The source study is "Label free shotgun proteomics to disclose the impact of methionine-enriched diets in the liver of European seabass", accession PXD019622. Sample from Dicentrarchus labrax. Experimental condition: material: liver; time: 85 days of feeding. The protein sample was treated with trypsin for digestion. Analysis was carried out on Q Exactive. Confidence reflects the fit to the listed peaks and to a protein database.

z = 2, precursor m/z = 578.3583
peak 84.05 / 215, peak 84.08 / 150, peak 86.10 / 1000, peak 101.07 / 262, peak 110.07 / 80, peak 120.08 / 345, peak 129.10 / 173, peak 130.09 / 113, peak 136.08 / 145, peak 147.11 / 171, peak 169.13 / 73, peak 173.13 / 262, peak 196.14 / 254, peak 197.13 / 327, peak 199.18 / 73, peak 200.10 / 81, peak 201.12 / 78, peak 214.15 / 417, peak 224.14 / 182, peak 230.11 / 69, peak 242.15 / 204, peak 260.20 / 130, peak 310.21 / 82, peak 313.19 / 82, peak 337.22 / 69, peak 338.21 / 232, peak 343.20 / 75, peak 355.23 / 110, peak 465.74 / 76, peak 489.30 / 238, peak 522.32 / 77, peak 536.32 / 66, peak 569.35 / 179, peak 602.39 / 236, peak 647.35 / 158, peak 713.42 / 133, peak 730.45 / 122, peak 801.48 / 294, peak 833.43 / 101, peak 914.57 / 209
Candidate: QLLAQLTQLK (confidence 0.99)
Modified residues: none
Elemental formula: C52H94N14O15
Precursor mass error: -0.2 ppm
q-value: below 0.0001
Source protein: Uncharacterized protein (myg1, A0A8C4F4U6)
Residues: 164-173
Order not shown by the fragments: Q1-L2, T7-Q8
Explained peaks: 84.05 [Q-NH3 immonium], 84.08 [K-NH3 immonium], 86.10 [L/I immonium], 101.07 [a1], 129.10 [y1-H2O], 130.09 [y1-NH3], 147.11 [y1], 200.10 [internal AQ], 214.15 [a2], 224.14 [b2-H2O], 230.11 [internal TQ], 242.15 [b2], 260.20 [y2], 313.19 [internal LAQ], 337.22 [b3-H2O], 338.21 [b3-NH3], 343.20 [internal QLT], 355.23 [b3], 489.30 [y4], 536.32 [b5-H2O], 569.35 [prec-H2O^2], 602.39 [y5], 713.42 [y6-NH3], 730.45 [y6], 801.48 [y7], 914.57 [y8]